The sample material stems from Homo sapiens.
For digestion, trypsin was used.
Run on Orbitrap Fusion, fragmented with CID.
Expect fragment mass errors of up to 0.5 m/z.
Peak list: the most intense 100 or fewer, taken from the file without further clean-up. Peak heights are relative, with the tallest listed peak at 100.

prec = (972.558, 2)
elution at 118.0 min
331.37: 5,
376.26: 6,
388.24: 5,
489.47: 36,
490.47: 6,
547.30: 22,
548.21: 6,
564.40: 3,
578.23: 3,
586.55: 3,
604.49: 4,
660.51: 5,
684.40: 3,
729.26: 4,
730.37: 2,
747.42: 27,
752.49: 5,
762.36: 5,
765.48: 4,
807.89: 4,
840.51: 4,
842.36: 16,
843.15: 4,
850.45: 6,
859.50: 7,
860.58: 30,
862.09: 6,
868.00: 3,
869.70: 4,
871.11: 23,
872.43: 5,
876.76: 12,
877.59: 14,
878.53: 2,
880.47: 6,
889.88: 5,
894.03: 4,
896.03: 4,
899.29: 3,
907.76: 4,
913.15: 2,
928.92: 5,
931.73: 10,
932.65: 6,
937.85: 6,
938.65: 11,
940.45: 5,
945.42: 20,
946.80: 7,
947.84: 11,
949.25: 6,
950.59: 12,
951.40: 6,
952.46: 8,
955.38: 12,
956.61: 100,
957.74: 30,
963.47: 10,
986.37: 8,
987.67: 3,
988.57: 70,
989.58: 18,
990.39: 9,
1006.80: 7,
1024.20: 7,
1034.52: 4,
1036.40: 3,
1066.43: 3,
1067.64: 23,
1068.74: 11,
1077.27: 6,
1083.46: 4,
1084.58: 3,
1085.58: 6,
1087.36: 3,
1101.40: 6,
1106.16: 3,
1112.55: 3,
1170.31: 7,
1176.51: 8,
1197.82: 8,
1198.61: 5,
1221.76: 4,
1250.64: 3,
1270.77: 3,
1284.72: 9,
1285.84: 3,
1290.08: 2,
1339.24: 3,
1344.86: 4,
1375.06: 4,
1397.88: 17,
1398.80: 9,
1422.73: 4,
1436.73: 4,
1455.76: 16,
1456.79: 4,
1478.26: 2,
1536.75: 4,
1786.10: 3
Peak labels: 376.26 = y1 +K(+229.16); 489.47 = y2 +L; 604.49 = y3 +D; 762.36 = y5 +SA; 859.50 = y6 +P; 956.61 = y7 +P; 1197.82 = y9 +IQ; 1284.72 = y10 +S; 1397.88 = y11 +L; 331.37 = b1 +(+229.16)-T; 547.30 = b3 +TD; 660.51 = b4 +L; 747.42 = b5 +S; 860.58 = b6 +I; 988.57 = b7 +Q; 1085.58 = b8 +P; 1455.76 = b12; 938.65 = y7-H2O; 1067.64 = b8-H2O or y8-NH3; 963.47 = precursor-H2O 2+; 490.47 = y2 isotope; 548.21 = b3 isotope; 957.74 = y7 isotope; 989.58 = b7 isotope; 1285.84 = y10 isotope; 1398.80 = y11 isotope; 1456.79 = b12 isotope
Potential peptides:
1. (+229.16)-TTDLSIQPPSADLK(+229.16), 99%
PTMs: a TMT 6/10/11-plex tag on the N-terminus and a TMT 6/10/11-plex tag on K14
Formula: C80[13C]8H148N18[15N]2O28
Theoretical neutral mass: 1943.0981 Da
Intensity explained: 54%
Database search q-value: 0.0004
Organism: Homo sapiens
Residues whose order the peaks leave open: T2-D3, S10-A11